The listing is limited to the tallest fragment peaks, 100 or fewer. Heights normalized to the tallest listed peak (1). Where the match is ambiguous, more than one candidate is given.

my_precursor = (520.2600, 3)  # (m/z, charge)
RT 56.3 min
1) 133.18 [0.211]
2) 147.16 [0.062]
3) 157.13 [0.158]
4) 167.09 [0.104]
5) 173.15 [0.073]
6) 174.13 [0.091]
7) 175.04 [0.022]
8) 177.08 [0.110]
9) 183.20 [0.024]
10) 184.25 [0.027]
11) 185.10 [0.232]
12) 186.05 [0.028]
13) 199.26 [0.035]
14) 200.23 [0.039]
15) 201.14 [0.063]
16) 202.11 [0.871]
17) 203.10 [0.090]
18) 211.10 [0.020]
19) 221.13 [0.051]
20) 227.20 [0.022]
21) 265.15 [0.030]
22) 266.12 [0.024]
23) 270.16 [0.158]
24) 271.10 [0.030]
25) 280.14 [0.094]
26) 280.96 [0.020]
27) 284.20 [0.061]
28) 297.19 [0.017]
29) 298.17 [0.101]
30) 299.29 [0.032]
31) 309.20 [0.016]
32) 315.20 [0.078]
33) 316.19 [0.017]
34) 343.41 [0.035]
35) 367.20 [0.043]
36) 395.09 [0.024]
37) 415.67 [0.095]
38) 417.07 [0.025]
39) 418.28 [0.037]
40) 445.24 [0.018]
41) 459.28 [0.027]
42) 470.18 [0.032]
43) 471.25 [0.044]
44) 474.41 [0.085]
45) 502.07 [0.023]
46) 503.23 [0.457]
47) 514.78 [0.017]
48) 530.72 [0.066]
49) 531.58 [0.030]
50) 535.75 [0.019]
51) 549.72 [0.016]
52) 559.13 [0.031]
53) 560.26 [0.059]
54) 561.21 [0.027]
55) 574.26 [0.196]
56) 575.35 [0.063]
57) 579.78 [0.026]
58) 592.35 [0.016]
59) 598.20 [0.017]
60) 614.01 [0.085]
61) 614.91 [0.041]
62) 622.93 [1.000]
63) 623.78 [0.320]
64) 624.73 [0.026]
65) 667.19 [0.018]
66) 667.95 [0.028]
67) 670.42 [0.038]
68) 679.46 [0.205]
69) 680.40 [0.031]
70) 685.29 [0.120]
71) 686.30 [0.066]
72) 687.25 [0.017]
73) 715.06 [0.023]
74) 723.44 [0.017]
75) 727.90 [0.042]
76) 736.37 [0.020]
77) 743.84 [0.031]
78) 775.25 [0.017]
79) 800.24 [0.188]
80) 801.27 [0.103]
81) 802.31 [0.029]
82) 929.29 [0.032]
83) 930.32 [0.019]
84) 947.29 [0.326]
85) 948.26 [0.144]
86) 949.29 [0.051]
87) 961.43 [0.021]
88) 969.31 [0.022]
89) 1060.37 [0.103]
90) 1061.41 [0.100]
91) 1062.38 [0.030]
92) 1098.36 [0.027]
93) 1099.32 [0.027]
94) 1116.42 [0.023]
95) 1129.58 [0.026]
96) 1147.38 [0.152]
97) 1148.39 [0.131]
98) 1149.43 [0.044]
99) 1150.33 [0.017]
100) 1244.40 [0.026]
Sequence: SNLPSLFDSQWHK
Reliability: confident
Modifications: none
Mass error: +0.4 ppm
Backbone bonds with an ion: 10 of 12
Observed mass: 1557.758 Da
Order taken from the database: S1-N2, H12-K13
Ions assigned: 622.93 = y10++ | 202.11 = b2 | 947.29 = y7 | 679.46 = y11++ | 574.26 = y9++ | 800.24 = y6 | 1147.38 = y9 | 948.26 = y7 13C | 1148.39 = y9 13C | 685.29 = y5 | 1060.37 = y8 | 801.27 = y6 13C | 415.67 = y10+++ | 474.41 = y7++ | 530.72 = y8++ | 686.30 = y5 13C | 284.20 = y2 | 929.29 = y7-H2O | 470.18 = y3 | 1244.40 = y10 | 395.09 = b4-NH3 | 961.43 = b9 | 930.32 = y7-H2O 13C | 598.20 = y4

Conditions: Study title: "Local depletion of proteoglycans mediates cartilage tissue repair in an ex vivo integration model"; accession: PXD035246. Source organism: Sus scrofa domesticus. Porcine articular cartilage explants were injured (cut) or left uninjured and cultured to study how damaged cartilage surfaces integrate. Newly synthesized proteins were labelled by pulsed SILAC (heavy arginine and lysine for 7 days after a light pre-culture) and the integration tissue was analysed by proteomics. Experimental condition: material: articular cartilage explant; medium: SILAC DMEM with 10% dialyzed FBS, heavy arginine and lysine. Proteolytic enzyme: trypsin. Instrument = Orbitrap Fusion Lumos; fragmentation = HCD. Fragment m/z values are accurate only to about 0.5.